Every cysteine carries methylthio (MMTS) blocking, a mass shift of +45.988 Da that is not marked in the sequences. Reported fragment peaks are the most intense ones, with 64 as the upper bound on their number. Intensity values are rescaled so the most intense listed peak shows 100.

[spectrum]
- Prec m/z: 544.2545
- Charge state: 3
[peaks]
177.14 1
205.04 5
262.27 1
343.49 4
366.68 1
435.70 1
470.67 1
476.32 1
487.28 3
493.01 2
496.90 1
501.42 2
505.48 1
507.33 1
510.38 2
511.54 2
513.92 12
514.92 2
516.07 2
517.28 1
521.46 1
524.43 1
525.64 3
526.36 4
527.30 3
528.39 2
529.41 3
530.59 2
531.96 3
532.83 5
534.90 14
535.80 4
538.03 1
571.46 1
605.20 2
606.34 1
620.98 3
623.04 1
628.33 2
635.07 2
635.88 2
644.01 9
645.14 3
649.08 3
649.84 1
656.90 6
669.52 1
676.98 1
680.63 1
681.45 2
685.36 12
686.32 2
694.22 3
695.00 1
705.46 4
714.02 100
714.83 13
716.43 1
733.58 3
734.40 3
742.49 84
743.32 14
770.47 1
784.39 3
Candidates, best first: {"FGGGGNDNKYNNFVK": "fairly confident"}
PTMs: none
Formula: C72H103N21O23
Theoretical neutral mass: 1629.7536 Da
Matched intensity: 59%
Bonds covered: 6 of 14
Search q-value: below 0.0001
Residues whose order the peaks leave open: G5-D7, N8-K9, Y10-K15
Assigned peaks:
714.02	y13++
742.49	y14++
513.92	y8++
685.36	y12++
656.90	y11++
205.04	b2
784.39	y6
605.20	b7

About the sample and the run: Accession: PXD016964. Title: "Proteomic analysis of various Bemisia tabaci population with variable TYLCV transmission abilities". Sample from Bemisia tabaci. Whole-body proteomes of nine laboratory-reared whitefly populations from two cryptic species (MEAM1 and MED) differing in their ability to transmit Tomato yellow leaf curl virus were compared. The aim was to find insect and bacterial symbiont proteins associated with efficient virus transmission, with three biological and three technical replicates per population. Sample details: material: whole adult insects; medium: cotton seedlings. Protein digestion was performed with trypsin. Analysis was carried out on LTQ Orbitrap Velos. MS2 resolution: low (0.5 m/z tolerance).